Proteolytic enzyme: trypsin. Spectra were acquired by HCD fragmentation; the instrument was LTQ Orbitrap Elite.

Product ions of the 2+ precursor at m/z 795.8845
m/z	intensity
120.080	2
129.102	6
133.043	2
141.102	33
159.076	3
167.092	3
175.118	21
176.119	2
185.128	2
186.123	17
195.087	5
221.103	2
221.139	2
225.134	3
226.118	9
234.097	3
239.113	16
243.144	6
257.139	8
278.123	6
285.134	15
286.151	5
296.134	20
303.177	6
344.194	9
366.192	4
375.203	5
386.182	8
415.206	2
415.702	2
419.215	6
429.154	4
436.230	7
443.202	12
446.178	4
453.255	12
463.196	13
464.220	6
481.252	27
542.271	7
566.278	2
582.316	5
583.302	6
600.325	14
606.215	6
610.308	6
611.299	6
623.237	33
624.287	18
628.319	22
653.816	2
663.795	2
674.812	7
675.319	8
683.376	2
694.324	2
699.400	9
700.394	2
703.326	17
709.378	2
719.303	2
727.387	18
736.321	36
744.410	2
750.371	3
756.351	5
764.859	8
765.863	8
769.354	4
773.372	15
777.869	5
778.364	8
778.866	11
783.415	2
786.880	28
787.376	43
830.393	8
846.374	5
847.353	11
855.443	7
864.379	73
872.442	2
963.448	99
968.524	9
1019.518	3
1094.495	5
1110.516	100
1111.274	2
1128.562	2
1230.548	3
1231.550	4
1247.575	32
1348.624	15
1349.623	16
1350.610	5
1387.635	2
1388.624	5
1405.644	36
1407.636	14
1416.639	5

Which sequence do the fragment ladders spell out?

Neutral precursor mass: 1589.754 Da, from m/z 795.8845 at charge 2+.

y ladder from the C-terminus, baseline water + proton = 19.018:
y1 175.118: +156.100 = R
y2 303.177: +128.059 = Q
y4 623.237: +320.060 = maybe C(+57.02) + C(+57.02)
y5 736.321: +113.084 = L/I
y6 864.379: +128.058 = Q
y7 963.448: +99.069 = V
y8 1110.516: +147.068 = F
y9 1247.575: +137.059 = H
y10 1348.624: +101.049 = T
y11 1405.644: +57.020 = G
Difference between MH+ and the last y ion: 185.12 = K with the terminal +57.02

b series, N-terminal residue first, counted from a proton (1.007):
b1 186.123: +185.116 = K with the terminal +57.02
b2 243.144: +57.021 = G
b3 344.194: +101.050 = T
b4 481.252: +137.058 = H
b5 628.319: +147.067 = F
b6 727.387: +99.068 = V
b7 855.443: +128.056 = Q
b8 968.524: +113.081 = L/I
b9 1128.562: +160.038 = C(+57.02)
b11 1416.639: +288.077 = a gap that could be C(+57.02) + Q
Last b -> MH+ - H2O (whole peptide): 156.11 = R

The complement of y 303.177 lies 160.03 from b 1128.562: C(+57.02)

The match is [Carbamidomethyl]-KGTHFVQLC[Carbamidomethyl]C[Carbamidomethyl]QR (calculated mass 1589.756 Da). Telling L from I takes more than these masses.

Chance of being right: 0.90
Marked peaks:
175.12	y1
303.18	y2
623.24	y4
736.32	y5
864.38	y6
963.45	y7
1110.52	y8
1247.58	y9
624.29	y9++
1348.62	y10
674.81	y10++
1405.64	y11
703.33	y11++
186.12	b1
243.14	b2
344.19	b3
481.25	b4
628.32	b5
727.39	b6
855.44	b7
968.52	b8
1128.56	b9
1416.64	b11
286.15	y2-NH3
446.18	y3-NH3
606.22	y4-NH3
847.35	y6-NH3
1230.55	y9-NH3
1387.64	y11-H2O
1388.62	y11-NH3
694.32	y11-H2O++
225.13	b2-H2O
226.12	b2-NH3
464.22	b4-NH3
610.31	b5-H2O
709.38	b6-H2O
453.26	a4
600.33	a5
786.88	precursor-H2O++
787.38	precursor-NH3++
159.08	internal-GT
221.10	internal-TH-H2O
239.11	internal-TH
257.14	internal-HF-CO
278.12	internal-GTH-H2O
285.13	internal-HF
296.13	internal-GTH
375.20	internal-FVQ
386.18	internal-THF
443.20	internal-GTHF
120.08	immonium F
133.04	immonium C(cam)
675.32	y10++ M+1
1349.62	y10 M+1